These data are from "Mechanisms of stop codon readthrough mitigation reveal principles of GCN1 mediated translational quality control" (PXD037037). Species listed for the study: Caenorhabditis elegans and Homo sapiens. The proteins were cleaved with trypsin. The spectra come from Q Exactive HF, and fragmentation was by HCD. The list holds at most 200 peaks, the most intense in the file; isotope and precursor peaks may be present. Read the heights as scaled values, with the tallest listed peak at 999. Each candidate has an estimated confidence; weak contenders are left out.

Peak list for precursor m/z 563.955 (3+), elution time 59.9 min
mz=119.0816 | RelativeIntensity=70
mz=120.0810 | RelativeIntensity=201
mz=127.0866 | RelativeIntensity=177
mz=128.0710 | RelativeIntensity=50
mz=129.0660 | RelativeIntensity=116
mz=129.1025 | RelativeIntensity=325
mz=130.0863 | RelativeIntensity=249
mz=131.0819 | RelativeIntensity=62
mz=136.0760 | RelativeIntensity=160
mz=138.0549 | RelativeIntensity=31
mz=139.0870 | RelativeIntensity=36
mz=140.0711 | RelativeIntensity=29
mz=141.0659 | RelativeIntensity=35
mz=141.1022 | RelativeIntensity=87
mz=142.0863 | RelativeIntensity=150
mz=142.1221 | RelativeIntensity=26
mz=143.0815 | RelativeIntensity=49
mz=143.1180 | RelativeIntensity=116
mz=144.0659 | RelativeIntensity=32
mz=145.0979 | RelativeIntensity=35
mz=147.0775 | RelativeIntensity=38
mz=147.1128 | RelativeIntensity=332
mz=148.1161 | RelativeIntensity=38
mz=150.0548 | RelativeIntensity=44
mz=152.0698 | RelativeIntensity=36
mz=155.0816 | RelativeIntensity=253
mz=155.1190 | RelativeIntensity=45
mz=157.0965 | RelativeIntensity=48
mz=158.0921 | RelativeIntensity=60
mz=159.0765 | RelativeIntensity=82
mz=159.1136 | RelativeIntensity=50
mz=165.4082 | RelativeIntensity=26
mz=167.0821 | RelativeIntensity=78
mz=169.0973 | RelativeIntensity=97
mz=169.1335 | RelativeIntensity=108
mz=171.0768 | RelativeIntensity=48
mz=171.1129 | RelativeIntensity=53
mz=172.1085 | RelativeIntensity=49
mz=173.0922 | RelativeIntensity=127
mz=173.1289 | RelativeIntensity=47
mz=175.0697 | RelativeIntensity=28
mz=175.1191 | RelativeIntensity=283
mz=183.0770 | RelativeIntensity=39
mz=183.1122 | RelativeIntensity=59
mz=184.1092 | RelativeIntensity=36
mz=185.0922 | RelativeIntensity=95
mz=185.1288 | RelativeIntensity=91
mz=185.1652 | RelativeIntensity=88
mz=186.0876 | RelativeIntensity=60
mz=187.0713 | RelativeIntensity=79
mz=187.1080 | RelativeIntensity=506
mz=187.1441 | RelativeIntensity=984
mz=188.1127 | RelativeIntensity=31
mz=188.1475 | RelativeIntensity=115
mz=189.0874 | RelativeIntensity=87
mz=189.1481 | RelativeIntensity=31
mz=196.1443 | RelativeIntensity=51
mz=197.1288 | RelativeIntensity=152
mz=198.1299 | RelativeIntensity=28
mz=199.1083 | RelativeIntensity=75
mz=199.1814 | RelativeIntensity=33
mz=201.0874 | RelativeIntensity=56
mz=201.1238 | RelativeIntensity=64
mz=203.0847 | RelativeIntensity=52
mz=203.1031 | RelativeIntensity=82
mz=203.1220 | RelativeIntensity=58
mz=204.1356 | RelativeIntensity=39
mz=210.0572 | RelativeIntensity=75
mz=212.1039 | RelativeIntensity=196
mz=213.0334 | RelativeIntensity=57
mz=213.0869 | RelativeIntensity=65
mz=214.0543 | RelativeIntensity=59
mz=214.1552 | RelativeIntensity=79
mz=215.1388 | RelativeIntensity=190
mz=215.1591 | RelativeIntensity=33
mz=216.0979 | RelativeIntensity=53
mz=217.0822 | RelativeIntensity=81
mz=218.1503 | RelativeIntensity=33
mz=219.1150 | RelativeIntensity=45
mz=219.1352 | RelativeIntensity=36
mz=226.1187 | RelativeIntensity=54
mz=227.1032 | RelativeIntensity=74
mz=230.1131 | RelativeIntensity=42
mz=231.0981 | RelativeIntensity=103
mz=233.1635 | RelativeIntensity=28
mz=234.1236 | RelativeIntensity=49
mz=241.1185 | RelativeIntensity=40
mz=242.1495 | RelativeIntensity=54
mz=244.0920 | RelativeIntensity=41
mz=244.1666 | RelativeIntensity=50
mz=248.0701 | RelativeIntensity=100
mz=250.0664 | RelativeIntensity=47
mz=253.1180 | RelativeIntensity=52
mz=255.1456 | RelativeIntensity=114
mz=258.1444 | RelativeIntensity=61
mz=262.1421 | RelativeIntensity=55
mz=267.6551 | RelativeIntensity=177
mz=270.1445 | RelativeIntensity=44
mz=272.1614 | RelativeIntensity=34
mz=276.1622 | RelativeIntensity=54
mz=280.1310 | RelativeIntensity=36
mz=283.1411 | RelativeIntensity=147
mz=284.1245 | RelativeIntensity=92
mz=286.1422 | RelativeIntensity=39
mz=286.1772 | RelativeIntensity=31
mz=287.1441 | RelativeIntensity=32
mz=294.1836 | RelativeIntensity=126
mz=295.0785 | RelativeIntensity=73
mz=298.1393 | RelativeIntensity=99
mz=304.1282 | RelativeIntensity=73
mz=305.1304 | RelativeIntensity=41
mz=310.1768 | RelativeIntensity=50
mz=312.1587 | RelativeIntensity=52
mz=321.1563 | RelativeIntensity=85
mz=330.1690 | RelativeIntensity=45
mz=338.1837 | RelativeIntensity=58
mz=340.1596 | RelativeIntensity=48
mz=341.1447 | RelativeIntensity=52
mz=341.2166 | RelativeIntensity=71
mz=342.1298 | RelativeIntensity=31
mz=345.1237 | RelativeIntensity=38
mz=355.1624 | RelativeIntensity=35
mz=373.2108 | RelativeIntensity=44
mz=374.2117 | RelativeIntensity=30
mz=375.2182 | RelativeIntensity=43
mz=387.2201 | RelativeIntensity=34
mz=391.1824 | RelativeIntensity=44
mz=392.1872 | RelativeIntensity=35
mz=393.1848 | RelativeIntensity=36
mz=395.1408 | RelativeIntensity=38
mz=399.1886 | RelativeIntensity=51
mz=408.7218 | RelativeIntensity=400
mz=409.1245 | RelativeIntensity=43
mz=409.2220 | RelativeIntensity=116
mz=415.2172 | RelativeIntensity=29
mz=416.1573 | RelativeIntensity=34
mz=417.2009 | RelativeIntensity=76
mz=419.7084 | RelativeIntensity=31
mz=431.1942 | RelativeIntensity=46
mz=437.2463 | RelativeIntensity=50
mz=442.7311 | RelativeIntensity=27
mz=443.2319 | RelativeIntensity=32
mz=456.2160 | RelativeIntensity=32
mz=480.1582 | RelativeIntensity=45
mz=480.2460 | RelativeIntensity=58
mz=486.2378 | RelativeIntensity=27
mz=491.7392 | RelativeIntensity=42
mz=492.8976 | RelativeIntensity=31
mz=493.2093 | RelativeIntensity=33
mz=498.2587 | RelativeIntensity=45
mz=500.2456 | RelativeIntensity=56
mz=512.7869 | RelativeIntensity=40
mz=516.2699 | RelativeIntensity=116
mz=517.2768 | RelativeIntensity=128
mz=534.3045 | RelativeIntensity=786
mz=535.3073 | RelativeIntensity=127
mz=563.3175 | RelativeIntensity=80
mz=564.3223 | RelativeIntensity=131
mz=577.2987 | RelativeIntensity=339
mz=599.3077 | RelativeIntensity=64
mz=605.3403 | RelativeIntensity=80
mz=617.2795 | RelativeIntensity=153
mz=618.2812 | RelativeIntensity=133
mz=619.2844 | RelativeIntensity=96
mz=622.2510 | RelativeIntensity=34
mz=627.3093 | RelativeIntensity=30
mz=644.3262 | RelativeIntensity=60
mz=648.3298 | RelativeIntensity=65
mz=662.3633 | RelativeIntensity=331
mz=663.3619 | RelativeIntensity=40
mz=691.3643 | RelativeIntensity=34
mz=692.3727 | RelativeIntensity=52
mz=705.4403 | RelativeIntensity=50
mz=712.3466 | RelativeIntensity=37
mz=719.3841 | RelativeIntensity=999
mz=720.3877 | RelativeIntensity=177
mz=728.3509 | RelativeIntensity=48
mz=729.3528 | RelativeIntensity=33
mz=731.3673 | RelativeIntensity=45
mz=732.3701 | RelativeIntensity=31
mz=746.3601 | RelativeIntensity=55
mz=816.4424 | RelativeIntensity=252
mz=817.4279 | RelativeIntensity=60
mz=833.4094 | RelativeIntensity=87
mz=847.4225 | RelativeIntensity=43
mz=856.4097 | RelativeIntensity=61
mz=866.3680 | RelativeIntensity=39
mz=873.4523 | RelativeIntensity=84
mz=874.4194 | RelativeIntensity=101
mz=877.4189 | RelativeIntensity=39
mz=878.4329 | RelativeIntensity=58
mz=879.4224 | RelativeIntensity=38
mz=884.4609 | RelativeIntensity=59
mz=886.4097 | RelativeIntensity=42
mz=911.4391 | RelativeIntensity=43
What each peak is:
Imm-Y: 136.08
y1-NH3+: 158.09
y1+: 175.12
int GGA: 186.09
a2+: 203.10
int GPG: 212.10
b2-H2O+: 213.09
int AGP: 226.12
b2+: 231.10
y4++: 267.66
int AGPG: 283.14
int VTE-H2O: 312.16
y2-NH3+: 321.16
int VTE: 330.17
y2+: 338.18
int EAGP: 355.16
b3-H2O+: 399.19
y8++: 408.72
y8++ iso1: 409.22
int EK(cm)V: 415.22
b3+: 417.20
y3+: 437.25
b9++: 486.24
b4-H2O+: 498.26
b4+: 516.27
y4-NH3+: 517.28
y4+: 534.30
y4+ iso1: 535.31
b5-H2O+: 599.31
y5+: 605.34
b13++: 627.31
y6+: 662.36
y6+ iso1: 663.36
y7+: 719.38
y7+ iso1: 720.39
b6-H2O+: 728.35
b6-H2O+ iso1: 729.35
b6+: 746.36
y8+: 816.44
b8-H2O+: 856.41
y9+: 873.45
b8+: 874.42
Rank 1: TEK(cm)VTEAGPGGAPVYR
ID confidence: 75%
Not ruled out: none of these [25%]
Measured neutral mass: 1688.843 Da